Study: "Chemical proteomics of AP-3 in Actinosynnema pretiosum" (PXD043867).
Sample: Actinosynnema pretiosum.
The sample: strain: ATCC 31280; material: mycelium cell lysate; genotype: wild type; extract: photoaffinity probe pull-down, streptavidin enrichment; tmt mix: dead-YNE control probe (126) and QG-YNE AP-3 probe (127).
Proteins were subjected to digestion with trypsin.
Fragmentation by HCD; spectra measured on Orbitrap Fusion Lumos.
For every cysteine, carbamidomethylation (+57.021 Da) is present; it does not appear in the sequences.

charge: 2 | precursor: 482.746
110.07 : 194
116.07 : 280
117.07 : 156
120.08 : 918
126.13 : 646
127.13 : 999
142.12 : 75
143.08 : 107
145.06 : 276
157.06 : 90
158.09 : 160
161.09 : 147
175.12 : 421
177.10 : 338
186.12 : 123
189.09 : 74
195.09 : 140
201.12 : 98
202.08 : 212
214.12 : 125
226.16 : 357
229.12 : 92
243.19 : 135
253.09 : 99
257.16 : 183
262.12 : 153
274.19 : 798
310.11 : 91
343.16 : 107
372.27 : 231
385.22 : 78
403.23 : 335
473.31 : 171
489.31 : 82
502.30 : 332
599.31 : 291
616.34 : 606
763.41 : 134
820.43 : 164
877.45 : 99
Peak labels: y1 175.12, y2 274.19, y3 403.23, y4 502.30, y5 616.34, y6 763.41, y7 820.43, y8 877.45, b2 145.06, b3 202.08, y1-17 158.09, y2-17 257.16, y3-18 385.22, y5-17 599.31, a2 117.07, int NV-28 186.12, int VE-28 201.12, int NV 214.12, int VE 229.12, int FN 262.12, int NVE 343.16, immonium F 120.08
What it could be:
1) SGGFNVEVR (confidence 0.99)
Elemental formula: C41H65N13O14
Calculated mass: 963.4774 Da
Intensity explained: 58%
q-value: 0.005
Organism: Actinosynnema pretiosum
Observed mass: 963.477 Da